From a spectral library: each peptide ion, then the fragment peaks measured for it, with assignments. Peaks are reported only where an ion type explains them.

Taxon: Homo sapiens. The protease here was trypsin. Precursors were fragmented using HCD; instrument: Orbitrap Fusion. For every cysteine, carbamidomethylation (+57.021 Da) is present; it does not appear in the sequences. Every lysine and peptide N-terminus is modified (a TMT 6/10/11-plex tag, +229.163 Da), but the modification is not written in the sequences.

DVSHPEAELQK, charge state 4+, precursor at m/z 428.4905
230.1696;73 = intact tag
244.1584;6 = y2-NH3++
298.1384;22 = internal PEA
334.6802;22 = b4++
345.1975;5 = b1+
376.2744;100 = y1+
383.2036;21 = b5++
444.2650;6 = b2+
447.7284;49 = b6++
483.2459;29 = b7++
487.3074;37 = y2-NH3+
504.3334;17 = y2+
531.2947;23 = b3+
547.7671;16 = b8++
640.3600;16 = a4+
650.3471;6 = b4-H2O+
668.3541;39 = b4+
Confidence in the match: very strong, 99%